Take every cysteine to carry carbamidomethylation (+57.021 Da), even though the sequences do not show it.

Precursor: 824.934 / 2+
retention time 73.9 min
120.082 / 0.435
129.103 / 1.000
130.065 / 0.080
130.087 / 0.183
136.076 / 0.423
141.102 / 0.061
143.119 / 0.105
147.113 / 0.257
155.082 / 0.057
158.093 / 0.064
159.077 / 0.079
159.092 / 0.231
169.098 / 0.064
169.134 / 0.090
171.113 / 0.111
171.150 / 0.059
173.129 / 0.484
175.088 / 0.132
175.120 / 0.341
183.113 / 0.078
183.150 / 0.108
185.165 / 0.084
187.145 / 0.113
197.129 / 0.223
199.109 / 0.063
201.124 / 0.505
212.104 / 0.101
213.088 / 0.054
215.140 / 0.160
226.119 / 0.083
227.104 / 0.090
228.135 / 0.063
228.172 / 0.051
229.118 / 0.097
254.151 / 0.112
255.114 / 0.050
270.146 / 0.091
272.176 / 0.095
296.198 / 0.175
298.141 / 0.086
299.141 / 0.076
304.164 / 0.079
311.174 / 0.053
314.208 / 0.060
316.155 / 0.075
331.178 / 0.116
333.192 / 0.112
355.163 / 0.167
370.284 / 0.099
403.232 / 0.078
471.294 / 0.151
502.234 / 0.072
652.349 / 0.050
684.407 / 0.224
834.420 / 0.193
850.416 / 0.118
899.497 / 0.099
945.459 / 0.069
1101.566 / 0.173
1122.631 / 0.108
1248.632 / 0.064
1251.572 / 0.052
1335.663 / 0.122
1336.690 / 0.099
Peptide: TVLSFSDNTPAIVER [very high, 99%]
Modified residues: none
Chemical formula: C72H117N19O25
Intensity explained: 33%
Bonds covered: 9 of 14
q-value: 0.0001
Measured neutral mass: 1647.853 Da
Identified fragments:
mz,ion
175.120,y1
304.164,y2
403.232,y3
684.407,y6
899.497,y8
1101.566,y10
1248.632,y11
1335.663,y12
201.124,b2
314.208,b3
158.093,y1-17
183.113,b2-18
296.198,b3-18
173.129,a2
270.146,internal-TPA
120.082,imm(F)

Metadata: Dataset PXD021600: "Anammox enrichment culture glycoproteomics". The study covers Candidatus Kuenenia stuttgartensis and Candidatus Brocadia sapporoensis. Digestion: trypsin. Instrument = Q Exactive; fragmentation = HCD.